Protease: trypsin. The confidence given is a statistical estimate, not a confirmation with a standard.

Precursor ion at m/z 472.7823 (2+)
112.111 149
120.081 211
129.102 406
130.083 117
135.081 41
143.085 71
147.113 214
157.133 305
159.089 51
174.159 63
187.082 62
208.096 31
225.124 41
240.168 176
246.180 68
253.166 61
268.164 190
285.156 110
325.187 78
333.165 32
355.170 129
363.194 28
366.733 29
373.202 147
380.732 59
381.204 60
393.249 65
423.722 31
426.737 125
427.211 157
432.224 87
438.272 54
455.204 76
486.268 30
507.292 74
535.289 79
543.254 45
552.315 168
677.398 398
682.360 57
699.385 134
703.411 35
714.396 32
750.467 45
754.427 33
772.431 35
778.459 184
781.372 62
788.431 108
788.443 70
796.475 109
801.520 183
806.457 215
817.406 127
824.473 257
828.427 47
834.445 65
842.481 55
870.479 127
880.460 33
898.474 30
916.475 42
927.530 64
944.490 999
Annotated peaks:
147.11 y1 +K
246.18 y2 +V
393.25 y3 +F
507.29 y4 +N
677.40 y6 +GL
268.16 b2 +[Delta:H(2)C(2)]-LQ
325.19 b3 +G
438.27 b4 +L
552.32 b5 +N
699.39 b6 +F
129.10 y1-H2O
788.43 y7-NH3
535.29 b5-NH3
682.36 b6-NH3
112.11 a1
240.17 a2
285.16 int GLN
432.22 int GLNF
120.08 F immonium
Putative peptide: [Delta:H(2)C(2)]-LQGLNFVK
Conf.: 90%
Other candidates: n/a
Modifications: an acetaldehyde adduct on the N-terminus | Matched intensity: 38% | Backbone bonds with an ion: 6 of 7 | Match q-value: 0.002